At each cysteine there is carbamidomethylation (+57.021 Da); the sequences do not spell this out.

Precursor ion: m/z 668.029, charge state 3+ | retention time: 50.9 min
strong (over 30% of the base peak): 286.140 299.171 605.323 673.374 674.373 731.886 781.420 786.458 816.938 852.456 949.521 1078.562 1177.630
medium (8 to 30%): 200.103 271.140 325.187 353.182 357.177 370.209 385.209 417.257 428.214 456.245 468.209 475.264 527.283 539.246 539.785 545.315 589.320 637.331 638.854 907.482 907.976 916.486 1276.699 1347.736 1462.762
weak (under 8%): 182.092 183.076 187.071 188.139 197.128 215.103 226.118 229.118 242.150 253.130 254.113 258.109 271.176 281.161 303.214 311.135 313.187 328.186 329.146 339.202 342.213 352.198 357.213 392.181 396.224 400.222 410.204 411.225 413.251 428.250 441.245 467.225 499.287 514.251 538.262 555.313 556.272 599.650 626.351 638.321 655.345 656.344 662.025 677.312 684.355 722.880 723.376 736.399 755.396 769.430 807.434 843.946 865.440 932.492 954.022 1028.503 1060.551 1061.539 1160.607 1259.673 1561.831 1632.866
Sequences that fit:
1) GIQAAVDAVVEYLQQNKR (prob. 99%)
PTMs: none
Molecular formula: C87H144N26O28
Matched intensity: 81%
Organism: Chaetomium thermophilum
Identified fragments: 187.07 = int(DA) | 200.10 = int(QA) | 215.10 = int(VD) | 229.12 = int(VE) | 242.15 = int(IQ) | 271.14 = int(QAA) | 271.18 = a(3) | 281.16 = b(3)-H2O | 286.14 = int(AVD) | 299.17 = b(3) | 303.21 = y(2) | 313.19 = int(IQA) | 328.19 = int(VVE) | 342.21 = a(4) | 352.20 = b(4)-H2O | 353.18 = b(4)-NH3 | 357.18 = int(AAVD) | 370.21 = b(4) | 385.21 = int(VDAV) | 392.18 = int(VEY) | 413.25 = a(5) | 417.26 = y(3) | 441.25 = b(5) | 475.26 = y(7)++ | 539.79 = y(8)++ | 545.32 = y(4) | 589.32 = y(9)++ | 637.33 = b(7)-H2O | 638.85 = y(10)++ | 655.35 = b(7) | 656.34 = y(5)-NH3 | 662.03 = parent-H2O+++ | 673.37 = y(5) | 674.37 = y(11)++ | 722.88 = y(12)-H2O++ | 723.38 = y(12)-NH3++ | 731.89 = y(12)++ | 769.43 = y(6)-NH3 | 781.42 = y(13)++ | 786.46 = y(6) | 807.43 = b(9)-H2O | 816.94 = y(14)++ | 843.95 = y(15)-NH3++ | 852.46 = y(15)++ | 907.48 = b(10)-NH3 | 907.98 = y(16)-NH3++ | 916.49 = y(16)++ | 932.49 = y(7)-NH3 | 949.52 = y(7) | 1060.55 = y(8)-H2O | 1061.54 = y(8)-NH3 | 1078.56 = y(8) | 1160.61 = y(9)-NH3 | 1177.63 = y(9) | 1259.67 = y(10)-NH3 | 1276.70 = y(10) | 1347.74 = y(11) | 1462.76 = y(12) | 1561.83 = y(13) | 1632.87 = y(14)

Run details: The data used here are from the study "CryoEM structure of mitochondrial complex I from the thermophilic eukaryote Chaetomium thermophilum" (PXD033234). The origin of the sample is Thermochaetoides thermophila. The sample was digested using trypsin. Tandem mass spectra were obtained on Orbitrap Fusion Lumos by means of HCD fragmentation.